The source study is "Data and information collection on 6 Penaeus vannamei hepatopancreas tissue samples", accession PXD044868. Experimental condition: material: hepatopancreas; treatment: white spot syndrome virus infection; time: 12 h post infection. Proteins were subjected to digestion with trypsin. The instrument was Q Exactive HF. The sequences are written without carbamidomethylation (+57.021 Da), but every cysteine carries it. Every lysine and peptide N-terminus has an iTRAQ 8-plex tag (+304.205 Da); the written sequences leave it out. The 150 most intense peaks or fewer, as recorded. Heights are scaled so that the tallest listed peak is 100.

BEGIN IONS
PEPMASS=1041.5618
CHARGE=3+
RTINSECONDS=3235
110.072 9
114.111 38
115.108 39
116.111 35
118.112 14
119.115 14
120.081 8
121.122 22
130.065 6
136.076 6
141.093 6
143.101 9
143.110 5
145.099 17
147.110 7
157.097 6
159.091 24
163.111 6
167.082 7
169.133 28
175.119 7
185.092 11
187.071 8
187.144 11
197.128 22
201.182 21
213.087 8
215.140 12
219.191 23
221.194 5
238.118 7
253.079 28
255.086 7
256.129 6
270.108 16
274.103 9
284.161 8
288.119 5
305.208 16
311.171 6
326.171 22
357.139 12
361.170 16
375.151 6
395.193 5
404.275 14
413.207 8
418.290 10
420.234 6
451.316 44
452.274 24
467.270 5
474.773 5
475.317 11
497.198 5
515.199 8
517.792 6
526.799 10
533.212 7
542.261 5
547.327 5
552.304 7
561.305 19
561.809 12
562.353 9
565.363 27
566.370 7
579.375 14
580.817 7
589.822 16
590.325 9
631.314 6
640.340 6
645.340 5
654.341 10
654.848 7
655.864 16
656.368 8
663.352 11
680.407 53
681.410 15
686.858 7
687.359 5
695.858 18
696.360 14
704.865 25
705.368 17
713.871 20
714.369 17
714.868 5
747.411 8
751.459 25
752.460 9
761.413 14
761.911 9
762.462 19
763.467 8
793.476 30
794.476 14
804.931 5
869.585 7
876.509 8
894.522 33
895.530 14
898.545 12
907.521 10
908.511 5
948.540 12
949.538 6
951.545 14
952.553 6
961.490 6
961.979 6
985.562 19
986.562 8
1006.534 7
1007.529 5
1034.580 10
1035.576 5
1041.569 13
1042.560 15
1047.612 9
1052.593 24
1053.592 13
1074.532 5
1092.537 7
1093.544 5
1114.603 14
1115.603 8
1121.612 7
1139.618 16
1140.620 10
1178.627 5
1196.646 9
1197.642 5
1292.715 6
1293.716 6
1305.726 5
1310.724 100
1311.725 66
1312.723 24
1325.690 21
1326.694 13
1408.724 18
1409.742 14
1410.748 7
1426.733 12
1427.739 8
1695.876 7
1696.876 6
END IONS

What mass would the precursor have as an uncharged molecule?
It comes to 3121.664 Da, via (m/z − 1.00728) × 3.

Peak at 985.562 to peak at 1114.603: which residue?
The match is glutamate (E): gap 129.041, residue mass 129.043.

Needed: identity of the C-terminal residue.
Lysine, i.e. K.

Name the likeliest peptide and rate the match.
FIDLTGTSGETLSSVPVESFATQK, probability 0.99

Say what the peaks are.
reporter = 114.111, reporter = 115.108, reporter = 116.111, reporter = 118.112, reporter = 119.115, reporter = 121.122, int(GET-H2O) = 270.108, int(SGE) = 274.103, int(SVP) = 284.161, int(GET) = 288.119, int(PVE) = 326.171, int(TSGE) = 375.151, y1 = 451.316, y2-NH3 = 562.353, b2 = 565.363, b2 isotope = 566.370, y2 = 579.375, y9^2 = 655.864, y9^2 isotope = 656.368, y4 = 751.459, y4 isotope = 752.460, b4 = 793.476, b4 isotope = 794.476, b5-H2O = 876.509, b5 = 894.522, b5 isotope = 895.530, b6 = 951.545, b6 isotope = 952.553, y6 = 985.562, y6 isotope = 986.562, b7-H2O = 1034.580, b7-H2O isotope = 1035.576, b7 = 1052.593, b7 isotope = 1053.592, y7 = 1114.603, y7 isotope = 1115.603, b8-H2O = 1121.612, b8 = 1139.618, b8 isotope = 1140.620, b9-H2O = 1178.627, b9 = 1196.646, b9 isotope = 1197.642, y9-H2O = 1292.715, y9-H2O isotope = 1293.716, y9 = 1310.724, y9 isotope = 1311.725, y9 2nd isotope = 1312.723, b10 = 1325.690, b10 isotope = 1326.694, b11-H2O = 1408.724, b11 = 1426.733, b11 isotope = 1427.739, b14-H2O = 1695.876, b14-H2O isotope = 1696.876

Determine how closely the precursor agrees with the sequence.
The theoretical m/z is 1041.5621, which gives an error of -0.3 ppm.

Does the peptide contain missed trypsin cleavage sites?
No.

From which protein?
Putative UDP-glucose:glycoprotein glucosyltransferase (C7M84_012517, A0A423SYE3), residues 707 to 730 (other genes whose proteins hold it: 1).

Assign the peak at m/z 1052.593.
m/z 1052.593 corresponds to b7, i.e. the first 7 residues (FIDLTGT), charge 1+.